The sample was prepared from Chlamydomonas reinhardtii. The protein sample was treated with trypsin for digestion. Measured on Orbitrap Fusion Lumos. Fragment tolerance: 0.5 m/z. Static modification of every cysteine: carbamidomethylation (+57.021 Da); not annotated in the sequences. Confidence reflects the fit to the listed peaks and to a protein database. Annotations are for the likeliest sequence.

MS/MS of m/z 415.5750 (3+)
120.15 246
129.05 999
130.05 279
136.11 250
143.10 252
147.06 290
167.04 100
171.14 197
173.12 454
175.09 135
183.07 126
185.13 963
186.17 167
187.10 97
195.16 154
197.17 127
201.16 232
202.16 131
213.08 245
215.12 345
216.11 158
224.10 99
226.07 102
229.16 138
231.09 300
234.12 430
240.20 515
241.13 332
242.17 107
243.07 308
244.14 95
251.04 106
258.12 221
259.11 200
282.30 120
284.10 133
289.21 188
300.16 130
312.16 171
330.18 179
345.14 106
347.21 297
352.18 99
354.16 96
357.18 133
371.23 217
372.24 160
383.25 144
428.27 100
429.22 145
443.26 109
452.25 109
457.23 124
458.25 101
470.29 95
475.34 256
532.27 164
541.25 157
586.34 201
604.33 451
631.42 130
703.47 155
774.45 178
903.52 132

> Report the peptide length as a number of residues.
Residues: 11.

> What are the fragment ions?
147.06 y1 +K; 234.12 y2 +S; 347.21 y3 +L; 475.34 y4 +K; 604.33 y5 +E; 703.47 y6 +V; 352.18 y6²⁺; 774.45 y7 +A; 903.52 y8 +E; 452.25 y8²⁺; 213.08 b2 +VI; 129.05 y1-H2O; 330.18 y3-NH3; 195.16 b2-H2O; 185.13 a2; 443.26 a4 or y8-H2O²⁺

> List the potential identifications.
VIEEAVEKLSK (0.99)

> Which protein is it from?
Glutamine synthetase, chloroplastic (GLN2, Q42689), residues 291 to 301 (other genes whose proteins hold it: 2).

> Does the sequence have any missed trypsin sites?
The chain stayed uncut after K8, which makes 1.

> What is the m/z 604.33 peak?
The peak at m/z 604.33 is the ion y5, which here means the last 5 residues (EKLSK), charge 1+.

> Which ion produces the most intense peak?
The peak at m/z 129.05 belongs to y1-H2O, i.e. the last residue (K), charge 1+ after loss of water.